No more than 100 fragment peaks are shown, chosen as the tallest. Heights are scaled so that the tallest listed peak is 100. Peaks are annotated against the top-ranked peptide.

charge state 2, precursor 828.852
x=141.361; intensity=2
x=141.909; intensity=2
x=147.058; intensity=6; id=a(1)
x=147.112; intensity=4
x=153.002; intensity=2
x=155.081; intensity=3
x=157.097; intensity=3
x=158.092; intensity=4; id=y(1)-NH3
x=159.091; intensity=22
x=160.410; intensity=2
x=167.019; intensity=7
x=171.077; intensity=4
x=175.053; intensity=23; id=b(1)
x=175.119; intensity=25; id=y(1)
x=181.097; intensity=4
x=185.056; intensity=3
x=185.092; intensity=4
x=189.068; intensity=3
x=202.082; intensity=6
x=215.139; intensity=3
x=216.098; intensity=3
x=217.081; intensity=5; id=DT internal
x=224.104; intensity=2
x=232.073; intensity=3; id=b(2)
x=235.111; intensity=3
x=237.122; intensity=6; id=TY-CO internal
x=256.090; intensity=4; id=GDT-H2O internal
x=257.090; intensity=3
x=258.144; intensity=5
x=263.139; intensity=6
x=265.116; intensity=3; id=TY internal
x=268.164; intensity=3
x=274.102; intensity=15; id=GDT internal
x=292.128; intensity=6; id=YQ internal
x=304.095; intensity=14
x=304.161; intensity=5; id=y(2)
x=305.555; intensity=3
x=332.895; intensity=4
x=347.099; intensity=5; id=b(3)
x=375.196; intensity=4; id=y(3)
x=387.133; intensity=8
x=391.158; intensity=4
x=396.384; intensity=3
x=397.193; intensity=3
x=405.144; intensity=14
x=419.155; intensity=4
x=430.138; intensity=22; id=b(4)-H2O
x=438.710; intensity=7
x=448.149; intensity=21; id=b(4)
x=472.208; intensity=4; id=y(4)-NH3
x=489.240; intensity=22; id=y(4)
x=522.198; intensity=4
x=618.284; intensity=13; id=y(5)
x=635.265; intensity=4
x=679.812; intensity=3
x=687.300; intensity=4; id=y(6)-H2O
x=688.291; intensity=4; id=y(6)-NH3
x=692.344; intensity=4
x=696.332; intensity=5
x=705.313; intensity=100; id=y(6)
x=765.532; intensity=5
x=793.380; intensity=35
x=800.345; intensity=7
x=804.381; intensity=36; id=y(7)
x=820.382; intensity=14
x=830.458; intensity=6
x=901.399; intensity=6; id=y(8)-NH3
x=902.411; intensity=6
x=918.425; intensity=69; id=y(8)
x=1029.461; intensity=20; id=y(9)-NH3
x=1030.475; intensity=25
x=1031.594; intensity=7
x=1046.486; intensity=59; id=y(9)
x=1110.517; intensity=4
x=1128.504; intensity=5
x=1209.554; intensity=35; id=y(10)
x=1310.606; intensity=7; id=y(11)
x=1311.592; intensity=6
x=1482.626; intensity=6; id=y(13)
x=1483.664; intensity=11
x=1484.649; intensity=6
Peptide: [+43.0058]-MGDTYQNVSENAER
Probability: 0.90
Elemental formula: C65H101N21O28S; Species: Rattus norvegicus; Residues the ladder does not order: none

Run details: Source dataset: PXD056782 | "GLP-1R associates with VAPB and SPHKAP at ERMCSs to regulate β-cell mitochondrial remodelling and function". Source species: Rattus norvegicus. The study asks how the activated GLP-1 receptor in pancreatic beta cells links to mitochondrial remodelling. Anti-FLAG co-immunoprecipitates from rat INS-1 832/3 cells stably expressing SNAP/FLAG-tagged human GLP-1R were analysed by label-free LC-MS/MS to define receptor interactors under vehicle versus brief agonist stimulation. Experimental condition: material: beta cell line (insulinoma cells); extract: anti-FLAG co-immunoprecipitate, on-bead tryptic digest. The digesting enzyme was trypsin. Tandem mass spectra were obtained on Q Exactive by means of HCD fragmentation.